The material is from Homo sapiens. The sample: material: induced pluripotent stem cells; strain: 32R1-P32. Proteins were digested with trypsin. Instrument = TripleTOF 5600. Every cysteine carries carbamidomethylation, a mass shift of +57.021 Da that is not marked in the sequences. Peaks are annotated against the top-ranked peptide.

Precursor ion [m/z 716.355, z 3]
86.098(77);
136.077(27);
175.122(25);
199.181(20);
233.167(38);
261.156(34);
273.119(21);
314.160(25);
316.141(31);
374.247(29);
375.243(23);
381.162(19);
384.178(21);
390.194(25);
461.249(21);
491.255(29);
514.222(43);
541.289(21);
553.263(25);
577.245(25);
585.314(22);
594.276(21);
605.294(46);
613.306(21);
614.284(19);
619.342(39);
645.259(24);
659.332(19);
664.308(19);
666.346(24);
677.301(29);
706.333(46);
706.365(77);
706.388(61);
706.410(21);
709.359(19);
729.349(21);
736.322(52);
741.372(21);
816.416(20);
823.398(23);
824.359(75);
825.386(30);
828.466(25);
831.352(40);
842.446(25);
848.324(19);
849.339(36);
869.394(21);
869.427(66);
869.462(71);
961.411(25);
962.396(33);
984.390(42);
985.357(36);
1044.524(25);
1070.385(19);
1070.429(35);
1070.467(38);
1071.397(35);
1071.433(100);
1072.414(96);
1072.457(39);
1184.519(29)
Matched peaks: imm(L/I) at 86.098, y8 at 706.365, y9 at 869.427, y13-NH3++ at 605.294, internal PTGSGN at 514.222, y7 at 619.342, a2 at 233.167, b2 at 261.156, b3 at 374.247, imm(Y) at 136.077, internal FIEY at 553.263, b5 at 666.346, y16++ at 741.372
Assignment: LFIEYPTGSGNVYSSASGVAK
How sure: high, 90%
Chemical formula: C97H147N23O32 | Backbone bonds with an ion: 6 of 20 | Protein match: Probable E3 ubiquitin-protein ligase IRF2BPL (IRF2BPL, Q9H1B7) | Location: 419-439 | Observed mass: 2146.043 Da